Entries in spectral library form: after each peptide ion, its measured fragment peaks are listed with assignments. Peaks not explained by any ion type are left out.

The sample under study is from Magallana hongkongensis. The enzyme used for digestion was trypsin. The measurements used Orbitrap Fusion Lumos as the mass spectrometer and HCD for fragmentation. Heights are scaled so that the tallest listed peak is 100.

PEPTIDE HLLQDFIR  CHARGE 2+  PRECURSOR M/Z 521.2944
110.071 / 37% [imm H]
120.081 / 4% [imm F]
158.092 / 1% [y1-NH3+]
175.119 / 12% [y1+]
223.155 / 51% [a2+]
242.150 / 1% [internal LQ]
251.150 / 55% [b2+]
271.176 / 1% [y2-NH3+]
288.202 / 1% [y2+]
346.223 / 12% [b3-H2O+]
357.177 / 2% [internal LQD]
364.234 / 3% [b3+]
418.245 / 1% [y3-NH3+]
435.271 / 19% [y3+]
504.245 / 1% [internal LQDF]
512.288 / 4% [parent-H2O++]
512.789 / 4% [parent-H2O++ isotope]
550.298 / 5% [y4+]
607.319 / 6% [b5+]
660.346 / 1% [y5-H2O+]
661.334 / 2% [y5-NH3+]
678.356 / 20% [y5+]
754.387 / 3% [b6+]
774.414 / 2% [y6-NH3+]
791.440 / 100% [y6+]
867.471 / 1% [b7+]
904.523 / 50% [y7+]
P(correct): 99%

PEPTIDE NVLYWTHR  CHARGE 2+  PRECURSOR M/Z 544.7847
110.071 / 4% [imm H]
136.076 / 22% [imm Y]
175.119 / 16% [y1+]
186.123 / 100% [a2+]
213.159 / 3% [internal VL]
214.118 / 54% [b2+]
310.177 / 4% [b3-NH3+]
312.177 / 6% [y2+]
327.202 / 22% [b3+]
381.687 / 11% [y5++]
413.226 / 17% [y3+]
438.229 / 12% [y6++]
599.304 / 50% [y4+]
762.367 / 88% [y5+]
858.430 / 7% [y6-NH3+]
875.450 / 97% [y6+]
P(correct): 99%